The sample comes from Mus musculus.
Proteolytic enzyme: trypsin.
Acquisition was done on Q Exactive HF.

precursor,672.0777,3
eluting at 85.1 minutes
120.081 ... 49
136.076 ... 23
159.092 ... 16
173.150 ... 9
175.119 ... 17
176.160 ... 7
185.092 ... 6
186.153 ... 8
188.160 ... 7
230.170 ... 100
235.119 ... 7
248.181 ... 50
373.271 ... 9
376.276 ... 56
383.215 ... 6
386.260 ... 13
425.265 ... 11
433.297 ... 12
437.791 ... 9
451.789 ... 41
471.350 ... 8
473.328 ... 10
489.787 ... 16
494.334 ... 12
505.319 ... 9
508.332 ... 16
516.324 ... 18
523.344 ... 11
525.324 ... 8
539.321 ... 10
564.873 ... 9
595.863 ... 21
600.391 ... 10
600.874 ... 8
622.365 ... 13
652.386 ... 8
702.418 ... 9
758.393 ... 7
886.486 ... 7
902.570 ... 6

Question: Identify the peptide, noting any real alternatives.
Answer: (tmt)-SK(tmt)VELIAYFEK(tmt)
Confidence: high, 99%

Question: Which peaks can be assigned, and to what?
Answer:
  376.276 y1
  505.319 y2
  652.386 y3
  886.486 y5
  902.570 b4
  451.789 b4²⁺
  508.332 b5²⁺
  564.873 b6²⁺
  600.391 b7²⁺
  120.081 immonium F
  136.076 immonium Y
  230.170 tag ion

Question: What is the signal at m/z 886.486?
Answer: It is y5 at m/z 886.486: the last 5 residues (AYFEK), charge 1+.

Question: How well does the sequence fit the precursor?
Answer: theoretical_mz=672.0779; error=-0.3 ppm.

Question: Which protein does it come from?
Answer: Methyl-CpG-binding protein 2 (Mecp2, Q9Z2D6), residues 134 to 144.